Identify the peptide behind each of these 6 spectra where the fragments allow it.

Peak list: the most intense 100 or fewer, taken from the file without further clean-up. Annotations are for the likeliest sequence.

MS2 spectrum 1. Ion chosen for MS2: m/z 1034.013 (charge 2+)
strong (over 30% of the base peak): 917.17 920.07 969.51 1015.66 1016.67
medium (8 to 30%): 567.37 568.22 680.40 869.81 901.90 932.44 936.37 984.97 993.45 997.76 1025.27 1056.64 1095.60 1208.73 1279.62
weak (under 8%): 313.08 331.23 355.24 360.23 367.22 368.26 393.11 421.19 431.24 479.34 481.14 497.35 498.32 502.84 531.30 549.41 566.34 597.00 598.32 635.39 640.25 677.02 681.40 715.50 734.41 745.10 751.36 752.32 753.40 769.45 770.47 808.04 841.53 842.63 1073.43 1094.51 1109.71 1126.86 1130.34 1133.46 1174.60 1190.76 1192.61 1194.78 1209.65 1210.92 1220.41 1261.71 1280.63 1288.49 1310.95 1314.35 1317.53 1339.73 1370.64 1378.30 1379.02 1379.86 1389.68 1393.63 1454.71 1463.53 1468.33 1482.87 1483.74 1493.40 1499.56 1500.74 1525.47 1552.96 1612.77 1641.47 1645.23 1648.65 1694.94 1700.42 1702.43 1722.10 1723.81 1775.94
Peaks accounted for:
- y(3) +AHK, 355.24
- y(5) +PD, 567.37
- y(6) +I, 680.40
- y(9) +PSE, 993.45
- y(10) +T, 1094.51
- y(11) +N, 1208.73
- y(12) +A, 1279.62
- y(12)++, 640.25
- y(19)++, 969.51
- b(11), 1073.43
- b(15), 1499.56
- y(5)-H2O, 549.41
- y(12)-H2O, 1261.71
- b(5)-NH3, 497.35
- b(8)-H2O, 769.45
- b(9)-NH3, 841.53
- b(11)-NH3, 1056.64
- b(15)-NH3, 1482.87
- b(5)-NH3 M+1, 498.32
- y(5) M+1, 568.22
- y(6) M+1, 681.40
- y(11) M+1, 1209.65
- y(12) M+1, 1280.63
Suggested sequence: QLGNTSSVANTPSEIPDAHK with an M+1 precursor
Posterior probability: 99%
Modified residues: none; Chemical formula: C86H140N26O33; Bond coverage: 8 of 19; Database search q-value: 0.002; Protein: SWI/SNF complex subunit SWI3 (SWI3, P32591); Organism: Saccharomyces cerevisiae; Residues the ladder does not order: L2-V8, P12-E14, P16-D17, A18-K20

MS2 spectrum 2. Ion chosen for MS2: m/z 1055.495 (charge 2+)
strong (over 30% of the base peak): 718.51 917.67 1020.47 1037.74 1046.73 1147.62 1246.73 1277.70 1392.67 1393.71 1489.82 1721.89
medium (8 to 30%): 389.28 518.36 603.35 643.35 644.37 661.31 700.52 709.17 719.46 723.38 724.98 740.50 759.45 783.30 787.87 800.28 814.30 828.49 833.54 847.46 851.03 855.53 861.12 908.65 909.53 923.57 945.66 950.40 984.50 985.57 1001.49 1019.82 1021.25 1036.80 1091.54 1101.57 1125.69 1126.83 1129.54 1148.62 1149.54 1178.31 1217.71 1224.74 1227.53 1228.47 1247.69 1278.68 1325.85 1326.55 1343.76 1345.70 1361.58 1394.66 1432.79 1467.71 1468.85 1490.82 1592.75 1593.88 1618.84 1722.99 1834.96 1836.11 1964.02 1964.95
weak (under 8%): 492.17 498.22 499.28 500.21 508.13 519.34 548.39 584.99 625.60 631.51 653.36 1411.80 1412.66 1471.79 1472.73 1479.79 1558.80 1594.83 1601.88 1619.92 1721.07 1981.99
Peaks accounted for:
- y(3) +LEK, 389.28
- y(4) +E, 518.36
- y(5) +L, 631.51
- y(6) +S, 718.51
- y(7) +D, 833.54
- y(8) +E[Cation:Na], 984.50
- y(9) +Y, 1147.62
- y(10) +V, 1246.73
- y(11) +V, 1345.70
- y(12) +S, 1432.79
- y(13) +G, 1489.82
- y(14) +E, 1618.84
- y(16)++ +NT, 917.67
- b(11), 1277.70
- b(12) +D, 1392.67
- b(13) +S, 1479.79
- b(14) +L, 1592.75
- b(15) +E, 1721.89
- b(16) +L, 1834.96
- b(17) +E, 1964.02
- y(6)-H2O, 700.52
- y(13)-H2O, 1471.79
- y(14)-NH3, 1601.88
- b(5)-H2O, 603.35
- b(6)-NH3, 661.31
- b(8)-NH3, 847.46
- b(9)-H2O, 945.66
- precursor-H2O++, 1046.73
- y(6) M+1, 719.46
- y(9) M+1, 1148.62
- y(10) M+1, 1247.69
- b(11) M+1, 1278.68
- b(12) M+1, 1393.71
- y(13) M+1, 1490.82
- b(14) M+1, 1593.88
- y(14) M+1, 1619.92
- b(15) M+1, 1722.99
- b(16) M+1, 1836.11
- b(17) M+1, 1964.95
Suggested sequence: IYNTEGSVVYEDSLELEK and a sodium ion in place of a proton (+21.982 Da), position not fixed by the fragments
Posterior probability: 90%
Protein: Transcription regulatory protein SNF2 (SNF2, P22082); Organism: Saccharomyces cerevisiae

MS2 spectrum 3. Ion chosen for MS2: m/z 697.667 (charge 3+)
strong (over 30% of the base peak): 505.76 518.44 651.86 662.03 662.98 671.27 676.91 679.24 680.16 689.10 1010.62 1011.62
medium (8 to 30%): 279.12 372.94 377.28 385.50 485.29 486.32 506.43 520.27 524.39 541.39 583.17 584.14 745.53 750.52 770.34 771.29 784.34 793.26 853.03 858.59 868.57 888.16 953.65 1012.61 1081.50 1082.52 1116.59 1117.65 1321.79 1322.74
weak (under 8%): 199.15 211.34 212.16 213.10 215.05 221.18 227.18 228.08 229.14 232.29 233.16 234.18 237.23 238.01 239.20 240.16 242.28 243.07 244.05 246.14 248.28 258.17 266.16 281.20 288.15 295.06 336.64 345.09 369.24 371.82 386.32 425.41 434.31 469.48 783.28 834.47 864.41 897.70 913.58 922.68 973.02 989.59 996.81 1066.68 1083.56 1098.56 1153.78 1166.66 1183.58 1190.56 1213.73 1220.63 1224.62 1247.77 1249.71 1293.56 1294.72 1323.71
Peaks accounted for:
- y(4), 524.39
- y(7) +EFI, 913.58
- y(8) +P, 1010.62
- y(8)++, 505.76
- y(11) +PS[Formyl]V, 1321.79
- b(7), 770.34
- b(8)++ +P, 434.31
- b(10) +S[Formyl]V, 1081.50
- b(10)++, 541.39
- b(16)++, 922.68
- b(17)++ +T, 973.02
- y(6) or b(14)++, 784.34
- b(7) M+1, 771.29
- y(8) M+1, 1011.62
- b(10) M+1, 1082.52
- y(11) M+1, 1322.74
Suggested sequence: NEHGM[Oxidation]NAPS[Formyl]VPEFIYLTK
Posterior probability: 85%
Modified residues: oxidation on M5 and formylation on S9; Chemical formula: C93H139N23O30S; Bond coverage: 7 of 17; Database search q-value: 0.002; Protein: Transcription regulatory protein SNF2 (SNF2, P22082); Organism: Saccharomyces cerevisiae; Residues the ladder does not order: N1-A7, S9-V10, E12-I14, Y15-L16

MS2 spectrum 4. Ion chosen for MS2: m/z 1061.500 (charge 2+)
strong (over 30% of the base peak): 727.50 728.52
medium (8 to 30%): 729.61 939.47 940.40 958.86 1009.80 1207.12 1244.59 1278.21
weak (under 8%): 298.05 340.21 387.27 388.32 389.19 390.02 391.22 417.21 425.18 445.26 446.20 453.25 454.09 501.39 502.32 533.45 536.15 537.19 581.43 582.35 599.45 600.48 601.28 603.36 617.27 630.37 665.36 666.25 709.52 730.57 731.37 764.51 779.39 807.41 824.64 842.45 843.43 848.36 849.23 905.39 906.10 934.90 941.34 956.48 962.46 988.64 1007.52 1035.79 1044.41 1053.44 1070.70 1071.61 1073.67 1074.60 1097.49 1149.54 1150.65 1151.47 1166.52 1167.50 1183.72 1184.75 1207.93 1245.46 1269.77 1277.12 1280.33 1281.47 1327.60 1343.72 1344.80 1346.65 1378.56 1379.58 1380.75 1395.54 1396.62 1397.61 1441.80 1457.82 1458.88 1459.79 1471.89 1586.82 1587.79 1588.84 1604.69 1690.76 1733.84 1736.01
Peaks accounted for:
- y(3) +LKK, 388.32
- y(4) +I, 501.39
- y(5) +E, 630.37
- y(6) +P, 727.50
- y(7) +D, 842.45
- y(8) +N, 956.48
- y(9) +N, 1070.70
- y(10) +L, 1183.72
- y(11) +C[Carbamidomethyl], 1343.72
- y(12) +N, 1457.82
- y(14) +FE, 1733.84
- b(3) +[Formyl]-SIC[Carbamidomethyl], 389.19
- b(4) +F, 536.15
- b(5) +E, 665.36
- b(6) +N, 779.39
- b(9) +C[Carbamidomethyl]LN, 1166.52
- b(11) +ND, 1395.54
- y(6)-H2O, 709.52
- b(9)-NH3, 1149.54
- b(11)-NH3, 1378.56
- b(7) or y(8)-NH3, 939.47
- b(3) M+1, 390.02
- y(4) M+1, 502.32
- y(6) M+1, 728.52
- y(7) M+1, 843.43
- y(11) M+1, 1344.80
- b(11)-NH3 M+1, 1379.58
- b(11) M+1, 1396.62
Suggested sequence: [Formyl]-SIC[Carbamidomethyl]FENC[Carbamidomethyl]LNNDPEILKK
Posterior probability: 75%
Lower-ranked matches: S[Formyl]IC[Carbamidomethyl]FENC[Carbamidomethyl]LNNDPEILKK, probability 15%
The doubt is over which residue is modified.
Protein: SWI/SNF chromatin-remodeling complex subunit SWI1 (SWI1, P09547); Organism: Saccharomyces cerevisiae

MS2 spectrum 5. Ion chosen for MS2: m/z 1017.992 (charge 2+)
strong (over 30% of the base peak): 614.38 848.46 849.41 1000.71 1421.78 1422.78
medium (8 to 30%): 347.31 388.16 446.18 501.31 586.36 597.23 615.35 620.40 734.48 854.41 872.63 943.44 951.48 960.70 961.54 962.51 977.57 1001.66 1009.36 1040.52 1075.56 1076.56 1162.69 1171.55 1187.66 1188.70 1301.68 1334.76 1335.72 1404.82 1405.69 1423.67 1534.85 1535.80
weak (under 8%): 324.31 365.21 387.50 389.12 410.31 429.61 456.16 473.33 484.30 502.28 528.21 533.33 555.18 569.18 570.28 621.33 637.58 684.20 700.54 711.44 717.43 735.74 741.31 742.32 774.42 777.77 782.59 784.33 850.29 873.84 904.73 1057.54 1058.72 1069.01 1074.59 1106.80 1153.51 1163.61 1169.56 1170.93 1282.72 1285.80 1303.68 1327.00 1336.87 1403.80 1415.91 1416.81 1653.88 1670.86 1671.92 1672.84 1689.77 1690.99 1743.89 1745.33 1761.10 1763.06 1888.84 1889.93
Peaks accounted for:
- y(3) +AEK, 347.31
- y(5) +SV, 533.33
- y(6) +S, 620.40
- y(7) +N, 734.48
- y(8) +N, 848.46
- y(9) +I, 961.54
- y(10) +N, 1075.56
- y(11) +S, 1162.69
- y(12) +D[Carbamidomethyl], 1334.76
- y(13) +S, 1421.78
- y(13)++, 711.44
- y(14) +I, 1534.85
- b(3) +C[Carbamidomethyl]LN, 388.16
- b(4) +L, 501.31
- b(5) +I, 614.38
- b(8) +SD[Carbamidomethyl]S, 960.70
- b(9) +N, 1074.59
- b(10) +I, 1187.66
- b(11) +N, 1301.68
- b(17), 1888.84
- y(7)-NH3, 717.43
- y(13)-H2O, 1403.80
- y(16)-H2O, 1743.89
- y(16)-H2O++, 872.63
- b(4)-NH3, 484.30
- b(8)-NH3, 943.44
- b(10)-H2O, 1169.56
- b(15)-H2O, 1670.86
- a(4), 473.33
- a(5), 586.36
- precursor-H2O++, 1009.36
- b(3) M+1, 389.12
- b(4) M+1, 502.28
- b(5) M+1, 615.35
- y(6) M+1, 621.33
- y(8) M+1, 849.41
- y(9) M+1, 962.51
- y(11) M+1, 1163.61
- b(10) M+1, 1188.70
- y(12) M+1, 1335.72
- y(13) M+1, 1422.78
- y(14) M+1, 1535.80
Suggested sequence: C[Carbamidomethyl]LNLISD[Carbamidomethyl]SNINNSSVAEK
Posterior probability: 90%
Modified residues: carbamidomethylation on C1 and carbamidomethylation on D7; Chemical formula: C82H139N25O33S; Bond coverage: 13 of 17; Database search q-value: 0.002; Protein: SWI/SNF complex subunit SWI3 (SWI3, P32591); Organism: Saccharomyces cerevisiae; Residues the ladder does not order: C1-N3, S14-V15, A16-E17

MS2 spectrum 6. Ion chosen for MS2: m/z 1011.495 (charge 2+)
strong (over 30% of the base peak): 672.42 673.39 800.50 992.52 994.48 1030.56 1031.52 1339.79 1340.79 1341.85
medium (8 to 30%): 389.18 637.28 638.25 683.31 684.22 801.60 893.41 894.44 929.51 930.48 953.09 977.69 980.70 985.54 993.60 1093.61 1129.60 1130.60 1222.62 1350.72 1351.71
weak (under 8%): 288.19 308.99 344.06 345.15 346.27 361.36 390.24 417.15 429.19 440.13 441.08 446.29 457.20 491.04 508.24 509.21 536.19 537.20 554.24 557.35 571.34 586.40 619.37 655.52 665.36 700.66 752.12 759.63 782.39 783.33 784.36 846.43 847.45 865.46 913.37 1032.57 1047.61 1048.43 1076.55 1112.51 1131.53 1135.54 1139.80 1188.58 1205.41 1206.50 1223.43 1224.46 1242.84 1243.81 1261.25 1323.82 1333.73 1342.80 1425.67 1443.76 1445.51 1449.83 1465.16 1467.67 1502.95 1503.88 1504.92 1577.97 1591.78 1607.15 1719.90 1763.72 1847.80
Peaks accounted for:
- y(2) +IR, 288.19
- y(3) +E, 417.15
- y(6) +PSA, 672.42
- y(7) +Q, 800.50
- y(8) +E, 929.51
- y(9) +T, 1030.56
- y(10) +V, 1129.60
- y(11) +I, 1242.84
- y(12) +P, 1339.79
- y(13) +Y, 1502.95
- y(13)++, 752.12
- b(5), 683.31
- b(7) +PI, 893.41
- b(8) +V, 992.52
- b(9) +T, 1093.61
- b(10) +E, 1222.62
- b(11) +Q, 1350.72
- b(16), 1847.80
- y(5)-H2O, 557.35
- y(7)-H2O, 782.39
- y(10)-NH3, 1112.51
- b(5)-H2O, 665.36
- b(9)-NH3, 1076.55
- b(11)-NH3, 1333.73
- a(7), 865.46
- y(6) M+1, 673.39
- b(5) M+1, 684.22
- y(7) M+1, 801.60
- y(8) M+1, 930.48
- b(8) M+1, 993.60
- y(9) M+1, 1031.52
- y(10) M+1, 1130.60
- b(10) M+1, 1223.43
- y(11) M+1, 1243.81
- y(12) M+1, 1340.79
- b(11) M+1, 1351.71
Suggested sequence: [Formyl]-FESQYPIVTEQPSAEIR
Posterior probability: 80%
Lower-ranked matches: FES[Formyl]QYPIVTEQPSAEIR, probability 5%
The doubt is over which residue is modified.
Protein: SWI/SNF global transcription activator complex subunit SWP82 (SWP82, P43554); Organism: Saccharomyces cerevisiae

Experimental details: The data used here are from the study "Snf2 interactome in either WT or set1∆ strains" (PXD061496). Sample: Saccharomyces cerevisiae. Peptides were produced with trypsin as the protease. MS used: Orbitrap Fusion. The fragment scans are low resolution (about ±0.5 m/z).